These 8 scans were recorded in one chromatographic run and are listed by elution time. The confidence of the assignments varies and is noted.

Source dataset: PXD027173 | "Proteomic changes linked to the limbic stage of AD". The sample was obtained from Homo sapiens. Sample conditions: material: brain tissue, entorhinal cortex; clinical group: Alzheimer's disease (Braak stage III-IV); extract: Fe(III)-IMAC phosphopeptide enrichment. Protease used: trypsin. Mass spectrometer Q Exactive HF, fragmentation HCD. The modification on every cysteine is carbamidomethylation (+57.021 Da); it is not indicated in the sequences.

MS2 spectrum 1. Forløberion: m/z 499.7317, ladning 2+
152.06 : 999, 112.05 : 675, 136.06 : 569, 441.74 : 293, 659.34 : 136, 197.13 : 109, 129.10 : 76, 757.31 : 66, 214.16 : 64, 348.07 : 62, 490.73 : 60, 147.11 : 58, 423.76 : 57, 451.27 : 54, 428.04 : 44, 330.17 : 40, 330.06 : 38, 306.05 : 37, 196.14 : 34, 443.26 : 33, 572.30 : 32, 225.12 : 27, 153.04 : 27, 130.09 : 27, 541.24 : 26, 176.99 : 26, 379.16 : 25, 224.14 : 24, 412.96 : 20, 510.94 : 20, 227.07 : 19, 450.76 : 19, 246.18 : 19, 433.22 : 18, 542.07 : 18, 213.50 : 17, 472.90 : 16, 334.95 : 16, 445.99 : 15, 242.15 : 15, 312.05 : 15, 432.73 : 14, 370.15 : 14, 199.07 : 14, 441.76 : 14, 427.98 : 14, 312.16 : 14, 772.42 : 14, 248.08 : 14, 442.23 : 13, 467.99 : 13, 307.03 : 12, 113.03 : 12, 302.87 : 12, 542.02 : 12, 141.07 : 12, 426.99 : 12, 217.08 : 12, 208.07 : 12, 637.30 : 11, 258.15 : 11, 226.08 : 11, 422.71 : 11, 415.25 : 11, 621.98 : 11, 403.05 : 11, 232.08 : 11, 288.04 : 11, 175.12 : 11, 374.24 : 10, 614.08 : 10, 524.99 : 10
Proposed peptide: QLSES[Phospho]QVK
Confidence in the match: near certain
Alternative assignments: none in contention
Peaks accounted for: 129.10 = y1-H2O+, 130.09 = y1-NH3+, 147.11 = y1+, 214.16 = a2+, 224.14 = b2-H2O+, 225.12 = b2-NH3+, 242.15 = b2+, 246.18 = y2+, 312.16 = b3-NH3+, 330.17 = y6-H3PO4++, 370.15 = y6-H2O++, 374.24 = y3+, 379.16 = y6++, 443.26 = y4-H3PO4+, 490.73 = precursor-H2O++, 541.24 = y4+, 572.30 = y5-H3PO4+, 659.34 = y6-H3PO4+, 757.31 = y6+, 772.42 = y7-H3PO4+

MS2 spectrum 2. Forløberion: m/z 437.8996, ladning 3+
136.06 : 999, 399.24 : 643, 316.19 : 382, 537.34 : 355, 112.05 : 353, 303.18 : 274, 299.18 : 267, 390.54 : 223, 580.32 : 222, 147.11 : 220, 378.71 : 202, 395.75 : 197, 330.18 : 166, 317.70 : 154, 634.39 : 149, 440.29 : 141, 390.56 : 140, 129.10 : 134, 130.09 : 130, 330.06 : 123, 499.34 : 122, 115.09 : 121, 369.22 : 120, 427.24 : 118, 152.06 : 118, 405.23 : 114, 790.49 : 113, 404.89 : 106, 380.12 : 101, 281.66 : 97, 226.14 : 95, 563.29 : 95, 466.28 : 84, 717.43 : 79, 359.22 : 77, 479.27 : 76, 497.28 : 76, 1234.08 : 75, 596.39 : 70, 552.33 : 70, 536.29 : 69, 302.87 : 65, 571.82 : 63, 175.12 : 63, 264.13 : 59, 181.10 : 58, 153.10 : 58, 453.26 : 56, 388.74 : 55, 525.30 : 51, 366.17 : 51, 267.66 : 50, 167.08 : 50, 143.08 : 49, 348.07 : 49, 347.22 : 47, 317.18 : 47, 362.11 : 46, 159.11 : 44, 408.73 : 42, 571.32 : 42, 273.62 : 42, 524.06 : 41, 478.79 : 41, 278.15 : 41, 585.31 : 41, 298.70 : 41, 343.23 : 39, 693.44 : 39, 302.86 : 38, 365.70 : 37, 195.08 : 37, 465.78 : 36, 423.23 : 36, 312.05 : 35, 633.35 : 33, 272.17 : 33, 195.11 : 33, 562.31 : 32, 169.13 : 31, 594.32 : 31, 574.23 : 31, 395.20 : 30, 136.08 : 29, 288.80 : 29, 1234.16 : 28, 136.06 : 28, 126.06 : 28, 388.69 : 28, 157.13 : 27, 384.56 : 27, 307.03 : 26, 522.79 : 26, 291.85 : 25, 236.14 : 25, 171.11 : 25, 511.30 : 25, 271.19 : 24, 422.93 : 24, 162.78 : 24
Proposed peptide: RAAPTT[Phospho]PPPPVK
Confidence in the match: very likely
Alternative assignments: none in contention
Peaks accounted for: 129.10 = y1-H2O+, 130.09 = y1-NH3+, 147.11 = y1+, 271.19 = a3+, 299.18 = b3+, 317.70 = y6++, 343.23 = y3+, 359.22 = y7-H3PO4++, 362.11 = int. PTT[Phospho]-H2O, 380.12 = int. PTT[Phospho], 440.29 = y4+, 479.27 = b5-H2O+, 497.28 = b5+, 537.34 = y5+, 574.23 = int. PTT[Phospho]PP, 580.32 = b6-H3PO4+, 634.39 = y6+, 717.43 = y7-H3PO4+

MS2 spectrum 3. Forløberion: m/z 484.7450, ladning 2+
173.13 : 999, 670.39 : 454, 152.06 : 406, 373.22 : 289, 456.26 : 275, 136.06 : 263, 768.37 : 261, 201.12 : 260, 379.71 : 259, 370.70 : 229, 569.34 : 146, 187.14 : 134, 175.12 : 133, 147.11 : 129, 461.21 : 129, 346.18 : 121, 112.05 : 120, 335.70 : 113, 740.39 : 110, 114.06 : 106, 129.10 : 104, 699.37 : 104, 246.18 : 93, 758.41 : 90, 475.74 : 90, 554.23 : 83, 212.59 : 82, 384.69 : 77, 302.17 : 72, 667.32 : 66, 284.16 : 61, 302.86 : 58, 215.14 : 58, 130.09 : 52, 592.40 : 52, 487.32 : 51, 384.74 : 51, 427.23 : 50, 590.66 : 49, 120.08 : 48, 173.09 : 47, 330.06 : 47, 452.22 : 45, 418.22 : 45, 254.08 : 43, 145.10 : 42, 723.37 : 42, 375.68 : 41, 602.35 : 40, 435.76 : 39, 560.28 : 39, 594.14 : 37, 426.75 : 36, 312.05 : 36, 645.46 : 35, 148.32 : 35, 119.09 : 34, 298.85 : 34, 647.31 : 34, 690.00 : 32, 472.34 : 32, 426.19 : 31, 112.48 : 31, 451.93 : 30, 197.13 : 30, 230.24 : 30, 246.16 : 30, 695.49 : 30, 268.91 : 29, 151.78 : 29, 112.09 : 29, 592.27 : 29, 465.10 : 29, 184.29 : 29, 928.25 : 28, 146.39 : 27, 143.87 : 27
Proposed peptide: SLTLT[Phospho]PTR
Confidence in the match: near certain
Alternative assignments: none in contention
Peaks accounted for: 112.09 = immonium R-NH3, 173.13 = a2+, 175.12 = y1+, 187.14 = int. LT-CO, 197.13 = int. LT-H2O, 201.12 = b2+, 215.14 = int. LT, 284.16 = b3-H2O+, 302.17 = b3+, 335.70 = y6-H3PO4++, 373.22 = y3+, 375.68 = y6-H2O++, 384.69 = y6++, 435.76 = precursor-H3PO4++, 456.26 = y4-H3PO4+, 475.74 = precursor-H2O++, 554.23 = y4+, 569.34 = y5-H3PO4+, 667.32 = y5+, 670.39 = y6-H3PO4+, 768.37 = y6+

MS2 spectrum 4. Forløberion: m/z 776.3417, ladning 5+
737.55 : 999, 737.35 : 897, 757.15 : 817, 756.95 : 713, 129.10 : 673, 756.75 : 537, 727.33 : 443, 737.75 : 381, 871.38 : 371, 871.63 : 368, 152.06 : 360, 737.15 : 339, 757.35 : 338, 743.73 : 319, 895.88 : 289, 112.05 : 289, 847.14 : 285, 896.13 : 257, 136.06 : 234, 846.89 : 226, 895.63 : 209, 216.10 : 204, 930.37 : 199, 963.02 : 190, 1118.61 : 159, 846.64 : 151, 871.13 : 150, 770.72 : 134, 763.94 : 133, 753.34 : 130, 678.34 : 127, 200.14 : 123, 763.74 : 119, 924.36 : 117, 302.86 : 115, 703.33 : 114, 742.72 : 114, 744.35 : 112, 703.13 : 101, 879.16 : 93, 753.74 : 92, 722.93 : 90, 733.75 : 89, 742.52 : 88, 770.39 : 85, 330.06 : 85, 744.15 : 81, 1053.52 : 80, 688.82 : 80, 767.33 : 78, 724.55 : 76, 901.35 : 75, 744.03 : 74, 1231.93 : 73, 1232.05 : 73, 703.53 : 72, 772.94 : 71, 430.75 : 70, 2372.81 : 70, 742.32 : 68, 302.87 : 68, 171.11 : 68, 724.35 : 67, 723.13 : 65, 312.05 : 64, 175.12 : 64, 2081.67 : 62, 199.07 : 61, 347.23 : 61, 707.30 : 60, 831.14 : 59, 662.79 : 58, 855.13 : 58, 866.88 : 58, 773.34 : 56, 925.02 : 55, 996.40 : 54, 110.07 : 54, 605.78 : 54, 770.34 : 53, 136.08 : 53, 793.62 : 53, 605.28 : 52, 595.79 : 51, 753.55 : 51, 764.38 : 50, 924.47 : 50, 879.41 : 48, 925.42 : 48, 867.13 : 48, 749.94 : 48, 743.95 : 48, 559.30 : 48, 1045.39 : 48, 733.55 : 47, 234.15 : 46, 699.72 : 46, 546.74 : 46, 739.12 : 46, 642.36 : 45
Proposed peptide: VAKPDLVHQEAVDKEES[Phospho]YES[Phospho]SGEHESLTM[Oxidation]ESLK
Confidence in the match: long shot
Alternative assignments: VAKPDLVHQEAVDKEESYES[Phospho]S[Phospho]GEHESLTM[Oxidation]ESLK (long shot); VAKPDLVHQEAVDKEES[Phospho]YESS[Phospho]GEHESLTM[Oxidation]ESLK (long shot); VAKPDLVHQEAVDKEESY[Phospho]ES[Phospho]SGEHESLTM[Oxidation]ESLK (long shot)
Peaks accounted for under the best match: 110.07 = immonium H, 129.10 = y1-H2O+, 136.08 = immonium Y, 171.11 = b2+, 347.23 = y3+, 430.75 = b8++, 559.30 = b10++, 595.79 = y10++, 688.82 = y12++, 724.35 = y6+, 742.32 = y31^5, 742.52 = y31^5 M+1, 742.72 = y31^5 M+2, 756.75 = precursor-H3PO4^5, 756.95 = precursor-H3PO4^5 M+1, 757.15 = precursor-H3PO4^5 M+2, 757.35 = precursor-H3PO4^5 M+3, 772.94 = precursor-NH3^5, 924.47 = y8+, 996.40 = y17-H3PO4++, 1045.39 = y17++, 1053.52 = y9+

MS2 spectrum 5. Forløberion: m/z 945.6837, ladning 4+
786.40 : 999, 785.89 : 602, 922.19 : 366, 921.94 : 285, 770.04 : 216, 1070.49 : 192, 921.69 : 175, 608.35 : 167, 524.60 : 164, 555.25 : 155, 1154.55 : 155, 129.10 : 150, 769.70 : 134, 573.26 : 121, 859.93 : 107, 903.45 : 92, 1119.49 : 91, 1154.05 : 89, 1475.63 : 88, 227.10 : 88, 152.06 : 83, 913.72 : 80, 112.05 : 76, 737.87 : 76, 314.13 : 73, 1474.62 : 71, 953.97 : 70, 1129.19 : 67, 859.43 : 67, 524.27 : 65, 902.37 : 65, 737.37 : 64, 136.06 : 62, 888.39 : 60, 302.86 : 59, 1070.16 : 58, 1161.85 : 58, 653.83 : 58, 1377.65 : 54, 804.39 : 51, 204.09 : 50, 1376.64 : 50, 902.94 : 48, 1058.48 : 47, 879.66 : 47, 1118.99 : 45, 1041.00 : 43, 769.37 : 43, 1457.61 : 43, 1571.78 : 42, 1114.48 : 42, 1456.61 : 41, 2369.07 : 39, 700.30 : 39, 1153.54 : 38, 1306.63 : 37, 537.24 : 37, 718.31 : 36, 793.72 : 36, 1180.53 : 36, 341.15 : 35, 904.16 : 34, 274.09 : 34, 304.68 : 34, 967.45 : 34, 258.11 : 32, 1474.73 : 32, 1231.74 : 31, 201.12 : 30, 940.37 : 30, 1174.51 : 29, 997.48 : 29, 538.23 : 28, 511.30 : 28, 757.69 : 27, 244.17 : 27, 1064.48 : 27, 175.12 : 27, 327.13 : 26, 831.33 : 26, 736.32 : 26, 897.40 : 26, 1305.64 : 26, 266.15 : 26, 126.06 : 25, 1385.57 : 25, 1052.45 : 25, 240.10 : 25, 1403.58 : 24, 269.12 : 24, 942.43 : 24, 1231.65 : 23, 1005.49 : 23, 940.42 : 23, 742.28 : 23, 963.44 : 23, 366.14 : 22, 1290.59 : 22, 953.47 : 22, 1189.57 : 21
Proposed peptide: AGQGTSAPPEAS[Phospho]PTAAPESSTSFPPAPTSGMSHPPPAAR
Confidence in the match: very likely
Alternative assignments: none in contention
Peaks accounted for: 175.12 = y1+, 240.10 = b3-NH3+, 266.15 = int. APP, 304.68 = y6++, 314.13 = int. PES, 511.30 = y5+, 524.27 = y16+++, 555.25 = b7-H2O+, 573.26 = b7+, 608.35 = y6+, 737.37 = y15++, 737.87 = y15++ M+1, 769.37 = y23+++, 785.89 = y16++, 786.40 = y16++ M+1, 859.43 = y17++, 859.93 = y17++ M+1, 902.94 = y18++, 903.45 = y18++ M+1, 953.47 = y19++, 967.45 = b11+, 1153.54 = y23++, 1154.05 = y23++ M+1, 1154.55 = y23++ M+2, 1305.64 = y13+, 1306.63 = y13+ M+1, 1376.64 = b16-H3PO4+, 1377.65 = b16-H3PO4+ M+1, 1385.57 = b15-H2O+, 1403.58 = b15+, 1456.61 = b16-H2O+, 1457.61 = b16-H2O+ M+1, 1474.62 = b16+, 1475.63 = b16+ M+1

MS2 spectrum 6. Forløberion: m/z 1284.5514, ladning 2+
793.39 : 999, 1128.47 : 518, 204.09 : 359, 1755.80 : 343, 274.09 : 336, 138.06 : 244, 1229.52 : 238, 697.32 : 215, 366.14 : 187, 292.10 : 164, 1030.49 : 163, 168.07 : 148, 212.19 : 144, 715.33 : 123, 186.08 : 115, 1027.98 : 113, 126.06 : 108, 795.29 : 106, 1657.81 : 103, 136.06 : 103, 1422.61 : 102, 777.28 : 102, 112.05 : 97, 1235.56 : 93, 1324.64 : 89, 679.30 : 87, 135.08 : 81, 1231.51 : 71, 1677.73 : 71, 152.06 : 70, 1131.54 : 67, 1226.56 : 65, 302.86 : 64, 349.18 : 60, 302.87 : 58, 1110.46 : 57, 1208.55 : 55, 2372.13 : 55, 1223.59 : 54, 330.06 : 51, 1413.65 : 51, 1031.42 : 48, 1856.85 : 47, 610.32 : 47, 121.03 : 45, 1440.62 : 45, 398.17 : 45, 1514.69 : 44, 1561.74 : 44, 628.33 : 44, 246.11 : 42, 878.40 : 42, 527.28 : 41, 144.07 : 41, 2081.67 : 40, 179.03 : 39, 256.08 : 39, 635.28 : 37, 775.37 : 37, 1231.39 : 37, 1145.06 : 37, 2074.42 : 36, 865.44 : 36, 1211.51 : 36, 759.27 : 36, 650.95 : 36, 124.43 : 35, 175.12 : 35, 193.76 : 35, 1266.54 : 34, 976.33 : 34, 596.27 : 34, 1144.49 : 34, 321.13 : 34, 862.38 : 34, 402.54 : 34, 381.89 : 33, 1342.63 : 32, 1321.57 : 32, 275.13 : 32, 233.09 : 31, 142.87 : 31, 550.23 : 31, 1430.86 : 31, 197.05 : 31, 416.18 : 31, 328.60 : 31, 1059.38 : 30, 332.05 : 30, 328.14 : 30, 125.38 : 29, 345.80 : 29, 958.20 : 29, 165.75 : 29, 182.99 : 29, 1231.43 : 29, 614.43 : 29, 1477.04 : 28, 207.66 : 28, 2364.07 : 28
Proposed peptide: SGTST[Phospho]PTTPGSTAITPGT[Phospho]PPSYSSR
Confidence in the match: toss-up
Alternative assignments: SGTS[Phospho]TPTTPGSTAITPGT[Phospho]PPSYSSR (long shot)
Peaks accounted for under the best match: 175.12 = y1+, 246.11 = b3+, 349.18 = y3+, 416.18 = b5-H3PO4+, 527.28 = int. PGSTAI, 679.30 = y6-NH3+, 715.33 = b8-H3PO4+, 775.37 = y7-H2O+, 793.39 = y7+, 795.29 = b8-H2O+, 878.40 = y17++, 1027.98 = y20++, 1030.49 = y10-H3PO4+, 1031.42 = y9+, 1110.46 = y10-H2O+, 1128.47 = y10+, 1131.54 = y11-H3PO4+, 1211.51 = y11-H2O+, 1229.52 = y11+, 1235.56 = precursor-H3PO4++, 1321.57 = b14-H2O+, 1413.65 = y13+, 1422.61 = b15-H2O+, 1440.62 = b15+, 1514.69 = y14+, 1657.81 = y17-H3PO4+, 1677.73 = b18-H3PO4+, 1755.80 = y17+, 1856.85 = y18+

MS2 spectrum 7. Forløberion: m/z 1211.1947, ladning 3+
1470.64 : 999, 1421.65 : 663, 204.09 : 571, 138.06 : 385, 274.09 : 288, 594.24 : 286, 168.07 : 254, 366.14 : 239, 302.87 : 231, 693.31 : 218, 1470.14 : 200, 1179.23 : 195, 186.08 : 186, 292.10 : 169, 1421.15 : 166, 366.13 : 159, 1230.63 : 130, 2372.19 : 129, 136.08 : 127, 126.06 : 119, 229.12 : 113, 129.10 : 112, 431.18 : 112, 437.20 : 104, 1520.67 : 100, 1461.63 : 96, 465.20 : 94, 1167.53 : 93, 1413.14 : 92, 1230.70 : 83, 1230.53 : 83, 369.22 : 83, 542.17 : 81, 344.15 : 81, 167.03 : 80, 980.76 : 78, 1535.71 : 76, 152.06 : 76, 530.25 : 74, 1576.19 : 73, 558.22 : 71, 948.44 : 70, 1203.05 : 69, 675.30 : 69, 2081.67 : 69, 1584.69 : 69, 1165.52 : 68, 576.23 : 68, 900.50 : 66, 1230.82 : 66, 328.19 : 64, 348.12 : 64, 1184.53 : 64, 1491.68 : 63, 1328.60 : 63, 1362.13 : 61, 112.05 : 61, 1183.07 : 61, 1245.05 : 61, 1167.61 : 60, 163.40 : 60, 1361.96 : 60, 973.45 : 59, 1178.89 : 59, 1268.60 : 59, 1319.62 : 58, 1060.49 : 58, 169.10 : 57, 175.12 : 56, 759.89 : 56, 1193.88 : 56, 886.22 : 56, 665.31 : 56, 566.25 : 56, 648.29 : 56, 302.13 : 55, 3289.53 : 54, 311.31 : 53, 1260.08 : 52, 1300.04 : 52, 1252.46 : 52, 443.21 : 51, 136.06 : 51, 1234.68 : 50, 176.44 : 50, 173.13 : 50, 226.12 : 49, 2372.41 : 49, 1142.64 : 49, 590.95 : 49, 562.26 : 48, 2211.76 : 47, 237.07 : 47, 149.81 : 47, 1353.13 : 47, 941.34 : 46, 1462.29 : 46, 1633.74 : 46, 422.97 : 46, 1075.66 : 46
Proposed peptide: YSDVEVPASVTGYSFASDGDSGTCSPLRHS[Phospho]FQK
Confidence in the match: long shot
Alternative assignments: YSDVEVPASVTGYSFASDGDSGTCS[Phospho]PLRHSFQK (long shot)
Peaks accounted for under the best match: 129.10 = y1-H2O+, 136.08 = immonium Y, 348.12 = b3-H2O+, 366.13 = b3+, 437.20 = a4+, 465.20 = b4+, 566.25 = a5+, 576.23 = b5-H2O+, 594.24 = b5+, 665.31 = a6+, 675.30 = b6-H2O+, 693.31 = b6+, 948.44 = b9+, 1421.15 = y27-H3PO4++, 1461.63 = y27-NH3++, 1470.14 = y27++, 1584.69 = y13+, 1633.74 = y30++

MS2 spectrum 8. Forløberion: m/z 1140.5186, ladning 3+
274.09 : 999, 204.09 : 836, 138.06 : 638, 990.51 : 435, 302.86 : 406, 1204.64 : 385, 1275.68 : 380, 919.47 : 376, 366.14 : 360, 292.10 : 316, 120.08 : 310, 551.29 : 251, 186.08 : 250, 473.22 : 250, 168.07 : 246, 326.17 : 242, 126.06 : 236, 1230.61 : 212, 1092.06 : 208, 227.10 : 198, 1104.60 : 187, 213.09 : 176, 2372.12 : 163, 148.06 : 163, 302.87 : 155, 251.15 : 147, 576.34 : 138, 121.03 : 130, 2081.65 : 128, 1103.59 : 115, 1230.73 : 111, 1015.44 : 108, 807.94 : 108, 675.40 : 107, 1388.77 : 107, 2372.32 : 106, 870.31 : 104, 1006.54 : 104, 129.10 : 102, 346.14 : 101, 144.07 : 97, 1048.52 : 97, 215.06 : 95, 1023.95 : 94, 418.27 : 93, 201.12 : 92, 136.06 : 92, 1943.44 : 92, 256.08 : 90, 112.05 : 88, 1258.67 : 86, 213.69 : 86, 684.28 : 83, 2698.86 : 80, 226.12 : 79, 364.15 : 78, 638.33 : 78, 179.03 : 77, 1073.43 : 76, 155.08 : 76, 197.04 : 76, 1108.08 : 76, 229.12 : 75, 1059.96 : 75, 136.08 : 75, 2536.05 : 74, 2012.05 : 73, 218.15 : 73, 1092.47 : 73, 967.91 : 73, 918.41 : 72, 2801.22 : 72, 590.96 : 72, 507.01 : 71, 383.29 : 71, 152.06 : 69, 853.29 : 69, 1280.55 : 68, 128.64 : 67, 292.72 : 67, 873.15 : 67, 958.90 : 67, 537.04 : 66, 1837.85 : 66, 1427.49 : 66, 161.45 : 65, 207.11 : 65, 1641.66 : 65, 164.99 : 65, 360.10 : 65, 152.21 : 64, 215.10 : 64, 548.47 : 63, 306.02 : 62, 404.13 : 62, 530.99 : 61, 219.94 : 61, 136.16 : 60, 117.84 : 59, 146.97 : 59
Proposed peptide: HLSNVSS[Phospho]TGSIDM[Oxidation]VDS[Phospho]PQLATLADEVSASLAK
Confidence in the match: long shot
Alternative assignments: HLSNVSSTGS[Phospho]IDM[Oxidation]VDS[Phospho]PQLATLADEVSASLAK (long shot); HLSNVSS[Phospho]TGS[Phospho]IDM[Oxidation]VDSPQLATLADEVSASLAK (long shot); HLSNVSST[Phospho]GSIDM[Oxidation]VDS[Phospho]PQLATLADEVSASLAK (long shot)
Peaks accounted for under the best match: 129.10 = y1-H2O+, 201.12 = y2-NH3+, 218.15 = y2+, 251.15 = b2+, 418.27 = y4+, 551.29 = b5+, 576.34 = y6+, 638.33 = b6+, 675.40 = y7+, 919.47 = y9+, 990.51 = y10+, 1023.95 = b19-H3PO4++, 1103.59 = y11+, 1204.64 = y12+, 1275.68 = y13+, 1388.77 = y14+